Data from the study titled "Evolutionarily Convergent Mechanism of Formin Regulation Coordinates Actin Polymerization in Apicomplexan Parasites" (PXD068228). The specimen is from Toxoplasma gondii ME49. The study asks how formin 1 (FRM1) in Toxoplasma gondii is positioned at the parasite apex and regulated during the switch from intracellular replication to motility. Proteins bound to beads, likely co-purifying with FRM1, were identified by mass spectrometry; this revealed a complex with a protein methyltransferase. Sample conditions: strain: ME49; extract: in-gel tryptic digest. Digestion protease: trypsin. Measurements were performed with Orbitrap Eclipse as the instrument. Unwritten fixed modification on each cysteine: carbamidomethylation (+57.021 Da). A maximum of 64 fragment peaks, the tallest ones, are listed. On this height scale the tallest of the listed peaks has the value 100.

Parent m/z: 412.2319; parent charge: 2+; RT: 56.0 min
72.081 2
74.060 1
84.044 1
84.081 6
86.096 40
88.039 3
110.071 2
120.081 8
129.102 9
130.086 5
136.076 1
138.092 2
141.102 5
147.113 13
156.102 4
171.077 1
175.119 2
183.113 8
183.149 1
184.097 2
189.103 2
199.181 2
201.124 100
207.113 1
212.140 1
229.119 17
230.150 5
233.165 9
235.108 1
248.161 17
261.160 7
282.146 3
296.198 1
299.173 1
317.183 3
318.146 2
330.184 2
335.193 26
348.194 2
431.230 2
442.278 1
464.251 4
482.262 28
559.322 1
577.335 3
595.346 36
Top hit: DLLFSTK (confidence 99%)
Precursor error: +0.6 ppm
From protein: Fructose-bisphosphate aldolase 1 (ald-1, Q8I8I2)
Position in protein: 61-67
Order taken from the database: D1-L2
Peaks accounted for:
201.12,a(2)
86.10,L/I immonium
595.35,y(5)
482.26,y(4)
335.19,y(3)
248.16,y(2)
229.12,b(2)
147.11,y(1)
129.10,y(1)-H2O
233.17,int(LF-CO)
120.08,F immonium
261.16,int(LF)
84.08,K-NH3 immonium
230.15,y(2)-H2O
130.09,y(1)-NH3
464.25,y(4)-H2O
317.18,y(3)-H2O
577.34,y(5)-H2O
88.04,a(1)
348.19,int(LFS)
330.18,int(LFS-H2O)
74.06,T immonium
235.11,int(FS)
207.11,int(FS-CO)